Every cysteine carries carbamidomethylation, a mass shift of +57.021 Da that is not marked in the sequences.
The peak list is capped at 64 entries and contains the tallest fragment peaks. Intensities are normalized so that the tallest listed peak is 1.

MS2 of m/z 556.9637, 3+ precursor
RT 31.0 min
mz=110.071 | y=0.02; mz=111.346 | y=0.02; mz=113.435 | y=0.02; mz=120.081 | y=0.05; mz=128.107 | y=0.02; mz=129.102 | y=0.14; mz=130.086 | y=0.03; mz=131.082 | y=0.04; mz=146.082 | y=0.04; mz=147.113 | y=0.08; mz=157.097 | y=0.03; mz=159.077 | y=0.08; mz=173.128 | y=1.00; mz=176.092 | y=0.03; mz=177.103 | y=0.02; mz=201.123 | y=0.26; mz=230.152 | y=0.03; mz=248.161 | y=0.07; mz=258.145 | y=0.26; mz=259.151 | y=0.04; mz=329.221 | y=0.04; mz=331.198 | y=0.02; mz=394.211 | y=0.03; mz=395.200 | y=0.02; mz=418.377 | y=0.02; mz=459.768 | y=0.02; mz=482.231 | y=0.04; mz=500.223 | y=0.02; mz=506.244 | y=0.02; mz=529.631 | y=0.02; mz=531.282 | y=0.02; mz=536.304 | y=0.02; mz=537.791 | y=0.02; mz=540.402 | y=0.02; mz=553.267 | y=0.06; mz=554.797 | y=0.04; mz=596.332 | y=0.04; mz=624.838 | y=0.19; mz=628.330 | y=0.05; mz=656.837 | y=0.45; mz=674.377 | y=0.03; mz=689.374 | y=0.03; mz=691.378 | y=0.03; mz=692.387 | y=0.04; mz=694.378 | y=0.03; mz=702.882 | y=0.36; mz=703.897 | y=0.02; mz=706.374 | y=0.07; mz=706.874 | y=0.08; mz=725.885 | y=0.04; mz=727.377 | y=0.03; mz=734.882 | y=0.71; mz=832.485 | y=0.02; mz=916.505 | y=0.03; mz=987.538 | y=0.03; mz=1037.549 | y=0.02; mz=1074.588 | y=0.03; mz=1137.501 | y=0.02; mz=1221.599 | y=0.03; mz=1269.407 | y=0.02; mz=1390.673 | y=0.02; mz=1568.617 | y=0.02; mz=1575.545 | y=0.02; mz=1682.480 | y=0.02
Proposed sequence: SLGVGFATRQVASM(+15.99)TK
Confidence: high
Modifications: oxidation on M14 | Calculated monoisotopic mass: 1667.8665 Da | Species: Homo sapiens | Stretches of unproven order: S1-L2, T8-V11
Assignments:
173.13 → a2
734.88 → y14^2+
656.84 → y12^2+
702.88 → y14-CH4SO^2+
201.12 → b2
258.15 → b3
624.84 → y12-CH4SO^2+
129.10 → y1-H2O
706.87 → y13^2+ isotope
147.11 → y1
159.08 → internal AS
248.16 → y2
706.37 → y13^2+
553.27 → y5
120.08 → imm. F
628.33 → y11^2+
725.89 → y14-H2O^2+
554.80 → y10^2+
482.23 → y4
596.33 → y11-CH4SO^2+
131.08 → internal AS-CO
157.10 → internal GV
130.09 → y1-NH3
674.38 → y13-CH4SO^2+
230.15 → a3
395.20 → y3
1037.55 → y9
331.20 → y3-CH4SO

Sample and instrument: Organism(s): Homo sapiens. Digestion: trypsin. Fragmentation was carried out by HCD.